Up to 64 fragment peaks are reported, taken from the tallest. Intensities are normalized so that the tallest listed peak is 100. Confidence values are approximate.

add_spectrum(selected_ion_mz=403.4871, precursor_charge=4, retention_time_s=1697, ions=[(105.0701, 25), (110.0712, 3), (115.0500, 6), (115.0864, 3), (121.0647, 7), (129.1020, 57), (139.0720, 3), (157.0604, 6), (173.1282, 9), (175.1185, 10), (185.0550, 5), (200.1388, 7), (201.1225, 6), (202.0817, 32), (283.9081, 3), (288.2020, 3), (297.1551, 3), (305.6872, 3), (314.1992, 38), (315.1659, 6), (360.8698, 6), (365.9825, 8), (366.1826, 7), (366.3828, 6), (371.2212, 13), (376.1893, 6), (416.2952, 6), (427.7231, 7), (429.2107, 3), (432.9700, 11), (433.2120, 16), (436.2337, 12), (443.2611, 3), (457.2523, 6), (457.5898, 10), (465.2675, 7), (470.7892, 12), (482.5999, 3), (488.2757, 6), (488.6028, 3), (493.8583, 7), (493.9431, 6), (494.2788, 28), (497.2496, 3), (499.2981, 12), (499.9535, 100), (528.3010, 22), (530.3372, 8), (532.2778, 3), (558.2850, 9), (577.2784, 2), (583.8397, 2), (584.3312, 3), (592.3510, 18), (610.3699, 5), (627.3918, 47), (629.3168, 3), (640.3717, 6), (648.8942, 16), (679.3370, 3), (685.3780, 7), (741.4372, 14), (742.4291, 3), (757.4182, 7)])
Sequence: ISNLKDAKNPNLRK (near certain, 99%)
Modified residues: none | Elemental formula: C69H123N23O21 | Theoretical neutral mass: 1609.9264 Da | Explained intensity: 61% | Bond coverage: 10 of 13 | Precursor neutral mass: 1609.919 Da
Identified fragments: y13+++ 499.95, y1-H2O+ 129.10, y5+ 627.39, y5++ 314.20, SN internal 202.08, y9++ 528.30, y10++ 592.35, y11++ 648.89, y6+ 741.44, y6++ 371.22, y8++ 470.79, a2+ 173.13, y4+ 530.34, y3-NH3++ 200.14, b3+ 315.17, y11-NH3++ 640.37, b2+ 201.12, y3+ 416.30, y5-NH3+ 610.37, SNLK internal 443.26, b3-H2O+ 297.16, y5-NH3++ 305.69, DAKN internal 429.21, y10-NH3++ 583.84

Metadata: The sample was taken from Homo sapiens. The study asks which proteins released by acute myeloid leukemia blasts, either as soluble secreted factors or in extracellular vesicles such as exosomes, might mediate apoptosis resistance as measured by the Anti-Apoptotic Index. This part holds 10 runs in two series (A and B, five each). Secretome and extracellular vesicle proteins from AML blast cultures were analysed by LC-MS/MS on a Q Exactive. Sample details: clinical group: acute myeloid leukemia; method: Q Exactive LC-MS/MS. Protease used: trypsin. Fragmentation = HCD.